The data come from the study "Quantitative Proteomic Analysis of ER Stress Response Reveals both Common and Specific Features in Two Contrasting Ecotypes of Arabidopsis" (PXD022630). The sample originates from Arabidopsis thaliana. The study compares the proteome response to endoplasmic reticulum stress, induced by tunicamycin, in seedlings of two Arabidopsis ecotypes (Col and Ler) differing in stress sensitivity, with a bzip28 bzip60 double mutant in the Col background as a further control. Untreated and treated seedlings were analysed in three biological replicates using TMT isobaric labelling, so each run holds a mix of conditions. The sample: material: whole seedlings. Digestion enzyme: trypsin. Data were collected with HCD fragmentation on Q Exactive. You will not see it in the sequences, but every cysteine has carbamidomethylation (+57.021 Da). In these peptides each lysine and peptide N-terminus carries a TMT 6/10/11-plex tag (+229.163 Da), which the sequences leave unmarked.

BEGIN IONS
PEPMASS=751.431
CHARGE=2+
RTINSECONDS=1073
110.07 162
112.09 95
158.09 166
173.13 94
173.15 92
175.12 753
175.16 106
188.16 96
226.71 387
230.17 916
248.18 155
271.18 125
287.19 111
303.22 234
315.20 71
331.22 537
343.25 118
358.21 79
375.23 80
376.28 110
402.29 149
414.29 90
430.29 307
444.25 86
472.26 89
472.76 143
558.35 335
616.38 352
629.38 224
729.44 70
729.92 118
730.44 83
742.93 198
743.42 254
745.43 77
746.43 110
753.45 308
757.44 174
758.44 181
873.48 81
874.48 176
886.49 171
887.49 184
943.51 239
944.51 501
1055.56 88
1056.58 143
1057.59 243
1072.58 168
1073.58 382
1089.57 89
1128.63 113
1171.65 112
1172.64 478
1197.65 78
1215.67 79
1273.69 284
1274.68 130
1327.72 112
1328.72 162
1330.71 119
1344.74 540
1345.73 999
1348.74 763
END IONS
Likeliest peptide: TVQAQEGLASLR
Estimated probability: 0.90
Modified residues: only the fixed ones | Intensity explained: 51% | Backbone bonds with an ion: 10 of 11 | Stretches of unproven order: S10-L11
Fragment annotation:
m/z 175.12: y1+
m/z 375.23: y3+
m/z 616.38: y6+
m/z 745.43: y7+
m/z 873.48: y8+
m/z 944.51: y9+
m/z 472.76: y9++
m/z 1072.58: y10+
m/z 1171.65: y11+
m/z 331.22: b1+
m/z 430.29: b2+
m/z 558.35: b3+
m/z 629.38: b4+
m/z 757.44: b5+
m/z 886.49: b6+
m/z 943.51: b7+
m/z 1056.58: b8+
m/z 1327.72: b11+
m/z 158.09: y1-NH3+
m/z 271.18: y2-NH3+
m/z 358.21: y3-NH3+
m/z 1055.56: y10-NH3+
m/z 1197.65: b10-NH3+
m/z 303.22: a1+
m/z 402.29: a2+
m/z 729.44: a5+
m/z 742.93: prec-NH3++
m/z 112.09: imm(R-NH3)
m/z 230.17: intact tag
m/z 743.42: prec-NH3++ isotope
m/z 887.49: b6+ isotope
m/z 1328.72: b11+ isotope